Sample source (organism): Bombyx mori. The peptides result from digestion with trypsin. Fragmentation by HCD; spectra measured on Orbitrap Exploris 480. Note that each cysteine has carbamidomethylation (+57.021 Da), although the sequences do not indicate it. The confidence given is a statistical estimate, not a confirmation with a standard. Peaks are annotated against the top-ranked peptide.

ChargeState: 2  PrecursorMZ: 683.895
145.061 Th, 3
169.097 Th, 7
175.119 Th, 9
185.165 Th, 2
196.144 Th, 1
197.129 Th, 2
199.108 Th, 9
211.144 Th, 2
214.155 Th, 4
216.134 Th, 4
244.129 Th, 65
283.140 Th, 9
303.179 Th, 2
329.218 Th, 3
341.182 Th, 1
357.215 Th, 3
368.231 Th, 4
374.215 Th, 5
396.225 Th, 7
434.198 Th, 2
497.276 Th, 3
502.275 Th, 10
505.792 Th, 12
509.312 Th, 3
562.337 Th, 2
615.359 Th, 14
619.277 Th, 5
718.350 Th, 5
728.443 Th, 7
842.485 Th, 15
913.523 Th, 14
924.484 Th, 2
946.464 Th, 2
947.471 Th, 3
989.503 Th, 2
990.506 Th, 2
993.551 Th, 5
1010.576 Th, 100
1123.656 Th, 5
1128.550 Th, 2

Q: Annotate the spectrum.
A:
175.119: y(1)
303.179: y(2)
374.215: y(3)
502.275: y(4)
615.359: y(5)
728.443: y(6)
842.485: y(7)
913.523: y(8)
1010.576: y(9)
505.792: y(9)++
1123.656: y(10)
562.337: y(10)++
145.061: b(2)
244.129: b(3)
357.215: b(4)
993.551: y(9)-NH3
497.276: y(9)-NH3++
216.134: a(3)
329.218: a(4)
169.097: internal PA
211.144: internal LP
283.140: internal PAN
396.225: internal LPAN
509.312: internal PANLL

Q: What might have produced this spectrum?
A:
- SGVLPANLLQAQR [secure, 99%]

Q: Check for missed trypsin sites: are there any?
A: No.

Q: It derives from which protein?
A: 6-phosphogluconate dehydrogenase, decarboxylating (733113, Q1HPX8), residues 435 to 447 (shared; other genes: 1).